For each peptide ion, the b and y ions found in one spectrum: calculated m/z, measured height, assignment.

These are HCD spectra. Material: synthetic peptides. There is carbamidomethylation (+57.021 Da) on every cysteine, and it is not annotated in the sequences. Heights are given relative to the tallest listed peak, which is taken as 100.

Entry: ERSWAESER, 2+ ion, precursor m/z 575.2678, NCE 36
175.119   100 y1
286.151   21 b2
304.162   9 y2
373.183   12 b3
391.194   58 y3
510.746   99 y8++
520.236   29 y4
559.262   10 b4
591.273   69 y5
630.299   25 b5
759.342   52 b6
777.353   40 y6
846.374   28 b7
864.385   92 y7
975.417   35 b8

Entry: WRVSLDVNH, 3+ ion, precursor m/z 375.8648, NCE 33
156.077   100 y1
265.148   2 b4++
270.120   34 y2
343.188   24 b2
369.188   11 y3
442.256   8 b3
470.254   3 y8++
484.215   22 y4
529.288   42 b4
597.299   2 y5
642.372   3 b5
684.331   1 y6
757.399   5 b6

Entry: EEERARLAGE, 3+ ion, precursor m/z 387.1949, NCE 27
148.060   75 y1
205.082   34 y2
259.092   3 b2
276.119   2 y3
386.191   10 b6++
386.725   31 y7++
442.733   21 b7++
451.246   73 y8++
478.251   17 b8++
506.762   100 b9++
515.767   79 y9++
545.304   2 y5
616.341   4 y6

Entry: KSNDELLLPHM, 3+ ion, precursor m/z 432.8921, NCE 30
150.058   16 y1
192.589   1 y3++
216.134   1 b2
223.106   1 b4++
249.131   3 y4++
287.117   49 y2
287.627   2 b5++
305.673   1 y5++
330.177   4 b3
344.169   1 b6++
362.215   1 y6++
384.170   100 y3
400.711   1 b7++
445.204   20 b4
497.254   24 y4
574.247   42 b5
610.338   21 y5
687.331   31 b6
723.422   4 y6
800.415   12 b7

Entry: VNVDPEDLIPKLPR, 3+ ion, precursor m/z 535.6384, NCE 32
175.119   2 y1
214.119   45 b2
272.172   8 y2
305.705   9 y5++
313.187   4 b3
362.247   1 y6++
385.256   5 y3
418.789   1 y7++
428.214   3 b4
476.303   4 y8++
513.351   3 y4
540.824   4 y9++
589.351   88 y10++
610.404   100 y5
646.864   26 y11++
696.398   9 y12++
723.488   17 y6
753.420   4 y13++
769.336   1 b7
836.572   9 y7
882.420   1 b8
951.599   12 y8
1080.641   5 y9
1177.694   9 y10
1292.721   3 y11

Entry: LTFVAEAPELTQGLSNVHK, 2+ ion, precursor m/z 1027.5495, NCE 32
215.139   12 b2
284.172   8 y2
362.207   15 b3
461.276   9 b4
532.313   7 b5
584.315   16 y5
661.356   5 b6
661.857   6 y12++
697.375   8 y13++
732.393   6 b7
754.421   13 y7
983.527   9 y9
1096.611   9 y10
1322.706   100 y12
1393.743   31 y13
1522.786   18 y14
1593.823   24 y15

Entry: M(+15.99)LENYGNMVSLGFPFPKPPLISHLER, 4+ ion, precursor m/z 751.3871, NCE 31
175.119   11 y1
261.127   21 b2
321.172   2 y5++
390.169   14 b3
417.246   3 y3
429.591   2 y11+++
482.782   4 y8++
504.212   10 b4
510.965   21 y13+++
531.309   66 y9++
554.305   4 y4
559.987   11 y14+++
595.356   2 y10++
641.337   14 y5
643.883   54 y11++
645.700   3 y17+++
667.276   14 b5
717.417   13 y12++
724.297   7 b6
754.421   6 y6
760.417   3 y20+++
765.943   100 y13++
838.340   39 b7
867.988   69 y15++
924.530   21 y16++
964.557   8 y8
968.046   87 y17++
1017.580   24 y18++
1061.610   54 y9
1068.449   4 b9
1168.633   4 y21++
1189.705   3 y10
1286.758   16 y11
1325.586   3 b12
1530.879   4 y13

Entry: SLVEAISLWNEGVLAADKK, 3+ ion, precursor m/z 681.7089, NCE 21
147.113   2 y1
201.123   71 b2
275.208   4 y2
300.192   26 b3
390.235   1 y3
401.245   2 y8++
429.234   10 b4
461.272   1 y4
500.271   13 b5
522.788   3 y10++
532.309   1 y5
613.356   7 b6
615.828   12 y11++
645.393   2 y6
672.370   14 y12++
700.388   2 b7
715.886   47 y13++
772.428   41 y14++
807.946   58 y15++
813.472   1 b8
872.467   97 y16++
922.002   100 y17++
930.525   1 y9
978.544   2 y18++
999.551   1 b9
1044.568   2 y10
1230.648   1 y11
1430.764   1 y13